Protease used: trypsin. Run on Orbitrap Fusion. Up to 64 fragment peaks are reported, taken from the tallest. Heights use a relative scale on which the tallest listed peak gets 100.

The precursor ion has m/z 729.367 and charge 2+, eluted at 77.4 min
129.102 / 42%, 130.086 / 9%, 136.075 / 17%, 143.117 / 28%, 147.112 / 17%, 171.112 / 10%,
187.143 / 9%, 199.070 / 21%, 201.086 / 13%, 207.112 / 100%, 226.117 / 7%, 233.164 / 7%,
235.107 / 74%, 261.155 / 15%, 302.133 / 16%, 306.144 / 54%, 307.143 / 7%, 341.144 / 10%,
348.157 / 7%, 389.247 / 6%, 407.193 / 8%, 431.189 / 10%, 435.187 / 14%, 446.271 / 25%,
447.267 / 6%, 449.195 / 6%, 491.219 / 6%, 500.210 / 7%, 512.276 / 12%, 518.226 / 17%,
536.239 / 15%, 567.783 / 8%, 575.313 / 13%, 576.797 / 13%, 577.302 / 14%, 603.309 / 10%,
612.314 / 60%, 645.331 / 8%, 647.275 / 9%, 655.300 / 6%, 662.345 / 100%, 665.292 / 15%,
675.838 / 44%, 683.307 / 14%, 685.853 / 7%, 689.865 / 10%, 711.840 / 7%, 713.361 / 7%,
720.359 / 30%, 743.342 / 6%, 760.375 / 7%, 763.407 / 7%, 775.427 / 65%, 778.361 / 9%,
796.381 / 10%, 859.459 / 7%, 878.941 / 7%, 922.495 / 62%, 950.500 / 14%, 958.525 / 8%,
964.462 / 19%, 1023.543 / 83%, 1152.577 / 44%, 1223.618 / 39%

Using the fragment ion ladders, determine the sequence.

The precursor at m/z 729.367, charge 2+, has a neutral mass of 1456.719 Da.

y ladder (C-terminus first), start = water + proton (19.018):
y1 147.112: +128.094 = K
y2 261.155: +114.043 = N
y3 389.247: +128.092 = K
y4 446.271: +57.024 = G
y5 575.313: +129.042 = E
y6 662.345: +87.032 = S
y7 775.427: +113.082 = L/I
y8 922.495: +147.068 = F
y9 1023.543: +101.048 = T
y10 1152.577: +129.034 = E
y11 1223.618: +71.041 = A
The gap from the last y ion to the whole peptide (MH+) is 234.11, which corresponds to maybe A + Y, or F + S, or H + P; order not shown

Stepping through the b ions from the N-terminus, beginning from a proton (1.007):
b2 235.107: +234.100 = maybe A + Y, or F + S, or H + P; order not shown
b3 306.144: +71.037 = A
b4 435.187: +129.043 = E
b5 536.239: +101.052 = T
b6 683.307: +147.068 = F
b7 796.381: +113.074 = L/I

That gives <234.100>AETFLSEGKNK; these steps do not settle the rest. I and L are not distinguished.

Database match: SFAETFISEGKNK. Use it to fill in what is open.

234.100 Da is SF, whose residues add up to 234.100.
The whole peptide comes to 1456.720 Da, against 1456.719 measured.

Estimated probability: 99%
Assigned peaks: y1-H2O at 129.102 | y1-NH3 at 130.086 | y1 at 147.112 | int. AE at 201.086 | a2 at 207.112 | b2 at 235.107 | y2 at 261.155 | int. AET at 302.133 | b3 at 306.144 | int. FAE at 348.157 | y3 at 389.247 | a4 at 407.193 | b4 at 435.187 | y4 at 446.271 | y9++ at 512.276 | b5-H2O at 518.226 | b5 at 536.239 | y5 at 575.313 | y10++ at 576.797 | y10++ 13C at 577.302 | y11-H2O++ at 603.309 | y11++ at 612.314 | y6 at 662.345 | b6-H2O at 665.292 | b6 at 683.307 | y12++ at 685.853 | precursor-H2O++ at 720.359 | y7 at 775.427 | b7 at 796.381 | y8 at 922.495 | y9 at 1023.543 | y10 at 1152.577 | y11 at 1223.618